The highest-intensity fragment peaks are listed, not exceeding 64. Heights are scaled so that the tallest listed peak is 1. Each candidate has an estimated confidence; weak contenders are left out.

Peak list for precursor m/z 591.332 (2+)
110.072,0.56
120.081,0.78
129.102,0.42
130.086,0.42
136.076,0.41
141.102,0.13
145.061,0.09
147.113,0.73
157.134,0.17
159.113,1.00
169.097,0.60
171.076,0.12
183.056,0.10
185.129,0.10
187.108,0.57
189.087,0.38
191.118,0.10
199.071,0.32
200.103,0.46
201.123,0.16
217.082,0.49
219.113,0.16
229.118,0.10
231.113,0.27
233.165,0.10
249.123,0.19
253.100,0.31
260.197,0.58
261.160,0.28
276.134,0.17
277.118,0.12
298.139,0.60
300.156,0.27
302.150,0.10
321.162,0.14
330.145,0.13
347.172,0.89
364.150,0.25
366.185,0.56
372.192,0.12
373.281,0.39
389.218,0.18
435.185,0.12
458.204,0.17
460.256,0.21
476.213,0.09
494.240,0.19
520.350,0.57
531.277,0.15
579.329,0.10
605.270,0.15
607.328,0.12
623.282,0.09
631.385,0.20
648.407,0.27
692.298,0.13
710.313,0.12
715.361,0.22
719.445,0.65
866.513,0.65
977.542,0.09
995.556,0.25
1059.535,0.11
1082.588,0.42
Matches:
1. VSEFAQFLLK	99%
Modifications: none; Monoisotopic mass: 1180.6492 Da; Bond coverage: 9 of 9; Precursor neutral mass: 1180.649 Da
Annotated peaks:
147.113: y1 +K
260.197: y2 +L
373.281: y3 +L
520.350: y4 +F
648.407: y5 +Q
719.445: y6 +A
866.513: y7 +F
995.556: y8 +E
1082.588: y9 +S
187.108: b2 +VS
129.102: y1-H2O
130.086: y1-NH3
631.385: y5-NH3
977.542: y8-H2O
169.097: b2-H2O
298.139: b3-H2O
159.113: a2
189.087: internal SE-CO
191.118: internal FA-CO
199.071: internal SE-H2O
200.103: internal AQ
217.082: internal SE
219.113: internal FA
233.165: internal FL-CO
249.123: internal EF-CO
261.160: internal FL
276.134: internal QF
277.118: internal EF
347.172: internal FAQ
364.150: internal SEF
389.218: internal QFL
435.185: internal SEFA
460.256: internal AQFL
476.213: internal EFAQ
494.240: internal FAQF
120.081: imm(F)

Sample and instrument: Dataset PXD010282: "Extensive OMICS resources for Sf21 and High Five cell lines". Organisms in this study: Spodoptera frugiperda and Trichoplusia ni. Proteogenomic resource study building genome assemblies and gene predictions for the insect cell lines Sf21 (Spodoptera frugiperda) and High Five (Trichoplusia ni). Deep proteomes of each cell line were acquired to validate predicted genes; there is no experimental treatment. Conditions of this sample: strain: Sf21; material: cells; extract: tryptic peptides, high pH reversed-phase prefractionated; method: MaxQuant Andromeda peak list, HCD FTMS. Protease for the digest: trypsin. Fragment peaks have been charge-reduced to 1+ wherever their charge could be determined.